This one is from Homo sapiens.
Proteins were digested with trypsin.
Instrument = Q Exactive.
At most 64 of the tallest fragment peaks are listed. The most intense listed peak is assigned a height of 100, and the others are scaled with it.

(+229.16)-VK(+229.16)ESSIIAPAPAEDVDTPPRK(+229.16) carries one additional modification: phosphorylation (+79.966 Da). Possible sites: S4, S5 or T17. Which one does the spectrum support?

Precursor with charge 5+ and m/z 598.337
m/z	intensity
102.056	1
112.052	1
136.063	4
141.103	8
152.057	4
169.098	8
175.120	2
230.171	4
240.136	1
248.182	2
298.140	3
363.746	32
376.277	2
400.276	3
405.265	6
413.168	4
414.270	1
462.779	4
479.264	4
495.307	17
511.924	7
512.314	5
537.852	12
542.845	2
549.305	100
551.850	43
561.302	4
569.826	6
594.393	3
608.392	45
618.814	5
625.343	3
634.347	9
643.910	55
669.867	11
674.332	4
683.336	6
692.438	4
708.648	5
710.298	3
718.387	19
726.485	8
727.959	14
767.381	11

There is a fit between b6++ at 551.850, b7++ at 608.392 and b8++ at 643.910 and T17, and none between b6++ at 551.850, b7++ at 608.392 and b8++ at 643.910 and S5. Localization to T17 is in line with b6++ at 551.850, b7++ at 608.392 and b8++ at 643.910; localization to S4 is not. The modified residue is T17: (+229.16)-VK(+229.16)ESSIIAPAPAEDVDT(+79.97)PPRK(+229.16).

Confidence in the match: 99%
Assignments: y1 = 376.277, y4 = 726.485, y4++ = 363.746, y7++ = 561.302, y8++ = 618.814, y9++ = 683.336, y11++ = 767.381, y11+++ = 511.924, b5++ = 495.307, b6++ = 551.850, b7++ = 608.392, b8++ = 643.910, b9++ = 692.438, b10++ = 727.959, y5-H3PO4++ = 405.265, y6-H3PO4++ = 462.779, y7-H3PO4++ = 512.314, y8-H3PO4++ = 569.826, y9-H3PO4++ = 634.347, y9-H2O++ = 674.332, y10-H3PO4++ = 669.867, y11-H3PO4++ = 718.387, b6-H2O++ = 542.845, AP-CO internal = 141.103, AP internal = 169.098, APA internal = 240.136, PAE internal = 298.140, PAED internal = 413.168, E immonium = 102.056, tag ion = 230.171